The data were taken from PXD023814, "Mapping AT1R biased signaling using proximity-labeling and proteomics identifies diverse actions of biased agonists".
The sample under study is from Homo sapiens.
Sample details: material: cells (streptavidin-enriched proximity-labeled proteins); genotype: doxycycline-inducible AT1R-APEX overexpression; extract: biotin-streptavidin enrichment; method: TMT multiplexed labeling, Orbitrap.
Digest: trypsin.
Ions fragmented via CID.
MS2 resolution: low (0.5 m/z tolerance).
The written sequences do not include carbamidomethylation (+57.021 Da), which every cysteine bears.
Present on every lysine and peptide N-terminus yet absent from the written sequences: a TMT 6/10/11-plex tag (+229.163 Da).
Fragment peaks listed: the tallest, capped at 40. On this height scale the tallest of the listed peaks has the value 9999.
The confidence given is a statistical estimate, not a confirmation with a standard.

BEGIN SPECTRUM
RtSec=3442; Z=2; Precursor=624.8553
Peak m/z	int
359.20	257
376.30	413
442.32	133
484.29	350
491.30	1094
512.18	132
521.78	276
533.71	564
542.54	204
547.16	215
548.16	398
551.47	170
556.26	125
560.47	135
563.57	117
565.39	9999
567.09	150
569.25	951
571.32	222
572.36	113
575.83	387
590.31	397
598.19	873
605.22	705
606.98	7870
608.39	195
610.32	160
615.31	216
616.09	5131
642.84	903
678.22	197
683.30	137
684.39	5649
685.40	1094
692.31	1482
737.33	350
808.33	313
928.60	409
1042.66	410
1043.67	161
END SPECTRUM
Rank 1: IVEIPFNST (near certain)
Modified residues: only the fixed ones
Molecular formula: C55[13C]4H94N11[15N]O17
Theoretical neutral mass: 1247.6964 Da
Share of listed intensity explained: 55%
Cleavages seen: 4 of 8
Neutral mass: 1247.696 Da
Peptide ends: one end was not made by the enzyme
What each peak is:
y5+: 565.39
b3+: 571.32
b4+: 684.39
b6+: 928.60
b7+: 1042.66
y5-H2O+: 547.16
y5-NH3+: 548.16
p-H2O++: 616.09
b4+ M+1: 685.40
b7+ M+1: 1043.67